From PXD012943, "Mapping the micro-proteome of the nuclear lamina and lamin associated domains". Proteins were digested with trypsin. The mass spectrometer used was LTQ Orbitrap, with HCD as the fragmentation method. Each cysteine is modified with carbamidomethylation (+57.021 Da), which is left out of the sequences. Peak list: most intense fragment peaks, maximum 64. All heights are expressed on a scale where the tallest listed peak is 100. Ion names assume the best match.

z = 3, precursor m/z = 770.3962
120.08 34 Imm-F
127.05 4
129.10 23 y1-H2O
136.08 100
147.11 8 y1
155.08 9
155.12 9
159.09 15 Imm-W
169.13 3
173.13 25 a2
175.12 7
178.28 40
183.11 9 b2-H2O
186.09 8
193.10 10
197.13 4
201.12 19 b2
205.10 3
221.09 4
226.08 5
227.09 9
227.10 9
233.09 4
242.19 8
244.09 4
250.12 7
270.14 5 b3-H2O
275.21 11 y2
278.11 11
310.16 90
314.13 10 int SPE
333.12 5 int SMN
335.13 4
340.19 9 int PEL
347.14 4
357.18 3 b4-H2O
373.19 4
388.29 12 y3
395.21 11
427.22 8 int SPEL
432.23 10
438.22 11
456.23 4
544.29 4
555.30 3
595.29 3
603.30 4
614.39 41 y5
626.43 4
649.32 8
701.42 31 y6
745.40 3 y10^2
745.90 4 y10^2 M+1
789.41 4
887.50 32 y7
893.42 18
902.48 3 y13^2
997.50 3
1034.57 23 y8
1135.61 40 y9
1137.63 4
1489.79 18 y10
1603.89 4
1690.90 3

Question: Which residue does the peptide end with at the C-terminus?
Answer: Lysine, i.e. K.

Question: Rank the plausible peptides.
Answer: {"LSSSMNSIK[Biotin]TFWSPELKK": 0.90}

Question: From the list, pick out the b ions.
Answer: b2.